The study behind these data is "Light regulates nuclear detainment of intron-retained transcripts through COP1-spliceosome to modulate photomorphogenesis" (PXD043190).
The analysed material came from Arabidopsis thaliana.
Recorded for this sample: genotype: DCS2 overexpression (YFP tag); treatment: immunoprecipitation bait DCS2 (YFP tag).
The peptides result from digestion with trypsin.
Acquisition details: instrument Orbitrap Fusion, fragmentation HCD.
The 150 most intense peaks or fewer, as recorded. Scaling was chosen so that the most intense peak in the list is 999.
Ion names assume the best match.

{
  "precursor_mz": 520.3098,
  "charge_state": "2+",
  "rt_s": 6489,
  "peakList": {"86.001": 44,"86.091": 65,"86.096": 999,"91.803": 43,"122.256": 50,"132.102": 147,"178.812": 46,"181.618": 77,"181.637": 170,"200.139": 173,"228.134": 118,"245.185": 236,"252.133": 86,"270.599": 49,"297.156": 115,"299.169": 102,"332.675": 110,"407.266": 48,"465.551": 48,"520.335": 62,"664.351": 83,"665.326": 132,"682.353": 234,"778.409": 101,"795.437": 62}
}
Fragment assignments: 132.10 (y(1) +L); 245.19 (y(2) +L); 228.13 (b(2) +NL); 299.17 (b(3) +A); 682.35 (b(7)); 795.44 (b(8) +L); 665.33 (b(7)-NH3); 778.41 (b(8)-NH3); 200.14 (a(2)); 86.10 (L/I immonium)
Shortlist: {"NLANPTALLL": "99%"}
Modifications: none
Calculated monoisotopic mass: 1038.6073 Da
Precursor error: -2.2 ppm
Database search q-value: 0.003
Residues whose order the peaks leave open: N1-L2, N4-A7